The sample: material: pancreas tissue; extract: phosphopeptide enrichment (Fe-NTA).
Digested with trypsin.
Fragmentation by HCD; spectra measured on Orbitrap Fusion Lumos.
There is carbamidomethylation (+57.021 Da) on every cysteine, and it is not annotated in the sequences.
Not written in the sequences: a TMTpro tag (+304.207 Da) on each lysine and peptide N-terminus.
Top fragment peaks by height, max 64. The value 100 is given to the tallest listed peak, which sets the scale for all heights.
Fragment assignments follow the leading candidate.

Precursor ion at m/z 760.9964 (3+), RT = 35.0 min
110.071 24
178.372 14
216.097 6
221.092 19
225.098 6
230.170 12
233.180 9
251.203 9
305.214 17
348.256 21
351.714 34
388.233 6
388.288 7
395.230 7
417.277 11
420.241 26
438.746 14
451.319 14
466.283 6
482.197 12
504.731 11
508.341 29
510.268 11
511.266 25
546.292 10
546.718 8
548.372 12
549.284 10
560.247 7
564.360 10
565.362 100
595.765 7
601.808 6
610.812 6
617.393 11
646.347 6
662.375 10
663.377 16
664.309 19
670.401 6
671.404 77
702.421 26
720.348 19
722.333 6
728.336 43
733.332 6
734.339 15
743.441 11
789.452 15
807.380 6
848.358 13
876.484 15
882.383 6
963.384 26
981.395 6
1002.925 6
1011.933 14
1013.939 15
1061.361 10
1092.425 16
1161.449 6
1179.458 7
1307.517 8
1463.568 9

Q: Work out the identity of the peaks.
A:
- 451.319: y1 +K
- 508.341: y2 +G
- 565.362: y3 +G
- 702.421: y4 +H
- 351.714: y4^2+
- 789.452: y5 +S
- 395.230: y5^2+
- 876.484: y6 +S
- 438.746: y6^2+
- 546.292: y8^2+ +SQ
- 610.812: y9^2+ +E
- 420.241: b1 +D
- 549.284: b2 +E
- 664.309: b3 +D
- 1061.361: b6 +S(ph)DD
- 601.808: y9-H2O^2+
- 882.383: y14-H3PO4^2+
- 733.332: b4-H3PO4
- 848.358: b5-H3PO4
- 963.384: b6-H3PO4
- 1092.425: b7-H3PO4
- 1179.458: b8-H3PO4
- 1307.517: b9-H3PO4
- 728.336: precursor-H3PO4^3+
- 216.097: int(SQ)
- 225.098: int(SH)
- 110.071: H immonium
- 305.214: cleaved tag

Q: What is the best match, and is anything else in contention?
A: DEDS(ph)DDESQSSHGGK (99%)

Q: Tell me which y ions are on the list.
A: y1, y2, y3, y4, y5, y6, y8 and y9.

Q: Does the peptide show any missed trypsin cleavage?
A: No missed sites.

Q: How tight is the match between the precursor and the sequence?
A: Calculation gives m/z 760.9965, hence an error of -0.1 ppm.